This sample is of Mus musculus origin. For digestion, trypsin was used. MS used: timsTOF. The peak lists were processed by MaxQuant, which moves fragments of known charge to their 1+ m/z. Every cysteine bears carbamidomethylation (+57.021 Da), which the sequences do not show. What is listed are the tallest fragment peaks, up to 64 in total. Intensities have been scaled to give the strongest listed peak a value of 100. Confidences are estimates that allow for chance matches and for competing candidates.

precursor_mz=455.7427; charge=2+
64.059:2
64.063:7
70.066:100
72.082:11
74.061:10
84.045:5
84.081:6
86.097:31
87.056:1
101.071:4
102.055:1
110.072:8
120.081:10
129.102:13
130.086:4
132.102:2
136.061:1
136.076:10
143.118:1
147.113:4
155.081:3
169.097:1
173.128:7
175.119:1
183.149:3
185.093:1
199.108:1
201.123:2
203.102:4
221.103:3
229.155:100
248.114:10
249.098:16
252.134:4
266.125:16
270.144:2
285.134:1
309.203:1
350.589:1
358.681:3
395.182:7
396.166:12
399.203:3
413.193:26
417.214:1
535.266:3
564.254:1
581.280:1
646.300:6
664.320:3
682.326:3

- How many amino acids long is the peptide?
  The peptide is 8 residues long.

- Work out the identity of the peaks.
  * 132.102 = y1
* 229.155 = y2
* 266.125 = b2
* 413.193 = b3
* 581.280 = b5
* 682.326 = b6
* 248.114 = b2-H2O
* 249.098 = b2-NH3
* 395.182 = b3-H2O
* 396.166 = b3-NH3
* 564.254 = b5-NH3
* 664.320 = b6-H2O
* 101.071 = a1
* 169.097 = PA internal
* 199.108 = TP internal
* 252.134 = PAT-H2O internal
* 270.144 = PAT internal
* 285.134 = HF internal
* 417.214 = FPAT internal
* 70.066 = immonium P
* 74.061 = immonium T
* 84.045 = immonium Q-NH3
* 86.097 = immonium L/I
* 110.072 = immonium H
* 120.081 = immonium F

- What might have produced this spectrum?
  {"QHFPATPL": "confident"}